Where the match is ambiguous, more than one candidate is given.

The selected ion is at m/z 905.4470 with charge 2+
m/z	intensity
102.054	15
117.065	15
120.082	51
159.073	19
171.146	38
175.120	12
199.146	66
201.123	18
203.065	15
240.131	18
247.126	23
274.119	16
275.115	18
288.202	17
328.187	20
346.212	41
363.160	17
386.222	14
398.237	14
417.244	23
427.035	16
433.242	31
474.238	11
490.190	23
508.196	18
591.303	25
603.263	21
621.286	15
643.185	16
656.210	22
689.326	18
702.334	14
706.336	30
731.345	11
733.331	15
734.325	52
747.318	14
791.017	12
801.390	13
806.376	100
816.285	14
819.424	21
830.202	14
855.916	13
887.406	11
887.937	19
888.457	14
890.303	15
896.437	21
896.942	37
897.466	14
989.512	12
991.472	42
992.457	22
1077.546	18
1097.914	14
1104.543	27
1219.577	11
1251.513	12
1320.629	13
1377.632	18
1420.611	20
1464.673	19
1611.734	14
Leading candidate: VVFSGTDLSGLDSDELR (prob. 99%)
Modified residues: none | Formula: C77H124N20O30 | Intensity explained: 59% | Cleavages seen: 12 of 16 | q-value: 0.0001 | Residues the ladder does not order: S9-L11, D12-D14
Peak identities:
102.054  imm. E
120.082  imm. F
171.146  a2
175.120  y1
199.146  b2
201.123  internal LS
203.065  internal DS
288.202  y2
346.212  b3
417.244  y3
433.242  b4
591.303  b6
689.326  y13++
706.336  b7
734.325  y6
806.376  y15++
819.424  b8
855.916  y16++
887.406  y8-NH3
888.457  b9-H2O
896.437  precursor-H2O++
896.942  precursor-NH3++
991.472  y9
1104.543  y10
1219.577  y11
1320.629  y12
1377.632  y13
1464.673  y14
1611.734  y15

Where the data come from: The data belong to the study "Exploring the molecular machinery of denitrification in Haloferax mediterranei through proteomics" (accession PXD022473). Source organism: Haloferax mediterranei ATCC 33500. Enzyme used for proteolysis: trypsin. Precursor fragmentation: CID.